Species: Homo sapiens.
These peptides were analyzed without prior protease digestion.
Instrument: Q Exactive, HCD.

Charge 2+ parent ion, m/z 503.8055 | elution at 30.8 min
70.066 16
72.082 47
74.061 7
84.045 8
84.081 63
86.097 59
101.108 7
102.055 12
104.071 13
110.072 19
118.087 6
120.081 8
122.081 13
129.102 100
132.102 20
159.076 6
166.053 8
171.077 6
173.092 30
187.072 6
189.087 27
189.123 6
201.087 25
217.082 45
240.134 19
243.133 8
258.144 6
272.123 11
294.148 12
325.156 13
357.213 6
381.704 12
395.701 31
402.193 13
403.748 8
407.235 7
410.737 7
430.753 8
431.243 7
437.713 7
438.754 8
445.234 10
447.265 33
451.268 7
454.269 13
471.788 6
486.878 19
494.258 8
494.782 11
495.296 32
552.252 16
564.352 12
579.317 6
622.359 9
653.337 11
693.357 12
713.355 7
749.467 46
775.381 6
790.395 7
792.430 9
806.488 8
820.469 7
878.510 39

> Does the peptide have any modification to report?
No modification to report.

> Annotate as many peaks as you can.
y1: 132.102
y3: 451.268
y4: 564.352
y6: 749.467
y7: 878.510
b2: 258.144
y7-H2O++: 430.753
y7-NH3++: 431.243
b2-H2O: 240.134
a1: 101.108
precursor-NH3++: 495.296
imm E-H2O: 84.045
imm K-NH3: 84.081
imm L/I: 86.097
imm E: 102.055

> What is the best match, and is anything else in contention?
KEGKIYRL, 99%